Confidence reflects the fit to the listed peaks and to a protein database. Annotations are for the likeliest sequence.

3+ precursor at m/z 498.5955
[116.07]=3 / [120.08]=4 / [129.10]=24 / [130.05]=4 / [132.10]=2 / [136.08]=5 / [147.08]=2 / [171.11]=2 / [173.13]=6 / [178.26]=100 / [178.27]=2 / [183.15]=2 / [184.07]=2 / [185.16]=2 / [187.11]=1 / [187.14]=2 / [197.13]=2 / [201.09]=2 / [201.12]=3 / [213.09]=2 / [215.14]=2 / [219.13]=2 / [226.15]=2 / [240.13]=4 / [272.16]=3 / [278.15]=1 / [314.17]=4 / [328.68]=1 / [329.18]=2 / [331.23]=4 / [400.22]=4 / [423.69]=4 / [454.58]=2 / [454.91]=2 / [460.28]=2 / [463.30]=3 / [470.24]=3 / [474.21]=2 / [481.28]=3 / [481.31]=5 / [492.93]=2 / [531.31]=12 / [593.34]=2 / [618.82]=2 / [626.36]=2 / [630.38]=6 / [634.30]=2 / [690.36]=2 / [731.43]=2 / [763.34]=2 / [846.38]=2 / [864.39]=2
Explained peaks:
y1 +L: 132.10
y3 +KA: 331.23
y4 +E: 460.28
y5 +A: 531.31
y6 +V: 630.38
y7 +T: 731.43
y12++: 690.36
b5: 634.30
b6 +E: 763.34
b7 +T: 864.39
b4-NH3: 470.24
b7-H2O: 846.38
b7-H2O++: 423.69
imm F: 120.08
Top hit: NPKFM[Oxidation]ETVAEKAL (0.99)
Monoisotopic mass: 1492.7596 Da | Error: +3.4 ppm | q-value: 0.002 | Protein match: Clusterin (CLU, P10909) | Position in protein: 427-439

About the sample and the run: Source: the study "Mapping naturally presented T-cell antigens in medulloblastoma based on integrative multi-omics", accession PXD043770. Derived from Homo sapiens. Sample conditions: material: brain tumor tissue; clinical group: medulloblastoma; extract: HLA class II immunoprecipitation (Tü39 and L243). Digestion enzyme: none used. Data were collected with HCD fragmentation on Orbitrap Fusion Lumos.